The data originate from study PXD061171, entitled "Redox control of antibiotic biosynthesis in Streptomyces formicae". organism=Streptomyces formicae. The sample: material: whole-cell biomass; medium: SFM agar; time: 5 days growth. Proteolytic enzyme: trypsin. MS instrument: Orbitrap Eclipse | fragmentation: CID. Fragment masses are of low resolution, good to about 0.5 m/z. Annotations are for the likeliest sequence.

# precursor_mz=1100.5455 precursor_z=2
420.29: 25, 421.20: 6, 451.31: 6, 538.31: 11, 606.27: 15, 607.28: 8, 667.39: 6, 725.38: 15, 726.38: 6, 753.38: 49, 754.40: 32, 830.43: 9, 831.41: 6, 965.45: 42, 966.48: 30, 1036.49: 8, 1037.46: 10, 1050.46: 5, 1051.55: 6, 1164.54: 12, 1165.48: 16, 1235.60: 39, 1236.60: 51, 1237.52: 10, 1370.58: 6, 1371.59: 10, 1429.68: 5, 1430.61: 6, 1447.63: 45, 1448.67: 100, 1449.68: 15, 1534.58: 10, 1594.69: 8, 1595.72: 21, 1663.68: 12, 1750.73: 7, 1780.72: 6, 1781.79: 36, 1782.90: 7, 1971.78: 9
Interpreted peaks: 451.31 = y1 +K[TMTpro], 538.31 = y2 +S, 667.39 = y3 +E, 830.43 = y4 +Y, 1050.46 = y6 +GY, 1164.54 = y8 +GG, 1235.60 = y9 +A, 1447.63 = y11 +PD, 1594.69 = y12 +F, 1780.72 = y13 +W, 420.29 = b1 +[TMTpro]-D, 606.27 = b2 +W, 753.38 = b3 +F, 965.45 = b5 +PD, 1036.49 = b6 +A, 1370.58 = b10, 1429.68 = y11-H2O, 1430.61 = y11-NH3, 725.38 = a3, 421.20 = b1 13C, 607.28 = b2 13C, 831.41 = y4 13C, 966.48 = b5 13C
Suggested sequence: [TMTpro]-DWFPDAGGGYYESK[TMTpro] (0.99)
PTMs: a TMTpro tag on the N-terminus and a TMTpro tag on K14
Mass error: -0.2 ppm
Explained intensity: 51%
Cleavages seen: 10 of 13
From protein: Purple acid phosphatase/fibronectin domain protein (KY5_7861, A0A291QME8)
Location: 228-241
Species: Streptomyces formicae
Order taken from the database: P4-D5, G9-Y10